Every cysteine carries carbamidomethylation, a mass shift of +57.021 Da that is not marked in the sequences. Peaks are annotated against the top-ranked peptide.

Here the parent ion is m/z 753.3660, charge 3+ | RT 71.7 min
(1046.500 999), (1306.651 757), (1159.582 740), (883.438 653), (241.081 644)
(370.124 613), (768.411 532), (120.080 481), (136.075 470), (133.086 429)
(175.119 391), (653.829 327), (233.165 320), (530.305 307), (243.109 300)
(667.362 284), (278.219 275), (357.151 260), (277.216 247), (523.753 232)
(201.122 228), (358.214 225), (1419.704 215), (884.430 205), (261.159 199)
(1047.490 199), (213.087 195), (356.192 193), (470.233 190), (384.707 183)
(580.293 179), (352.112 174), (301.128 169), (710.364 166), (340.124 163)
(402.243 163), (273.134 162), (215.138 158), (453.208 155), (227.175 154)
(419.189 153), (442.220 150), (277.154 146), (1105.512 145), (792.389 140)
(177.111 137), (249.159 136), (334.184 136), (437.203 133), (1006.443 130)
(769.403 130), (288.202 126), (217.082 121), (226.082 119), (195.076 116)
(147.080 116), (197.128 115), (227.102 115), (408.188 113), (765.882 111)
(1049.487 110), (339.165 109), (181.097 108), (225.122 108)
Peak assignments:
- 175.12: y(1) +R
- 288.20: y(2) +L
- 402.24: y(3) +N
- 530.31: y(4) +Q
- 667.36: y(5) +H
- 334.18: y(5)^2+
- 768.41: y(6) +T
- 384.71: y(6)^2+
- 883.44: y(7) +D
- 442.22: y(7)^2+
- 1046.50: y(8) +Y
- 523.75: y(8)^2+
- 1159.58: y(9) +L
- 580.29: y(9)^2+
- 1306.65: y(10) +F
- 653.83: y(10)^2+
- 710.36: y(11)^2+ +L
- 241.08: b(2) +[Gln->pyro-Glu]-QE
- 370.12: b(3) +E
- 765.88: y(12)-NH3^2+
- 352.11: b(3)-H2O
- 213.09: a(2)
- 217.08: internal DT
- 233.17: internal LF-CO
- 243.11: internal NQ
- 249.16: internal LY-CO
- 261.16: internal LF
- 277.15: internal LY
- 356.19: internal NQL
- 357.15: internal NNQ
- 470.23: internal LNNQ
- 120.08: F immonium
- 136.08: Y immonium
Candidates, best first:
1. [Gln->pyro-Glu]-QEELNNQLFLYDTHQNLR (firm, 99%)
PTMs: cyclisation to pyroglutamate on the N-terminus
Monoisotopic mass: 2257.0764 Da
Intensity explained: 68%
Organism: Homo sapiens
Order taken from the database: Q1-E2, L4-Q7

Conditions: The sample under study is from Homo sapiens. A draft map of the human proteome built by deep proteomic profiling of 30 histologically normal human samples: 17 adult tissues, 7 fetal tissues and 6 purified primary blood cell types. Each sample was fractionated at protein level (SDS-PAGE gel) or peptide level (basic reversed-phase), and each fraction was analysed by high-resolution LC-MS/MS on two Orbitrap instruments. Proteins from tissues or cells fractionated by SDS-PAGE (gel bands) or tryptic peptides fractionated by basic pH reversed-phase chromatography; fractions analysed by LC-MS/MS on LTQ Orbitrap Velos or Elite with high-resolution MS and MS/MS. The sample was digested using trypsin. Ion dissociation was performed by HCD.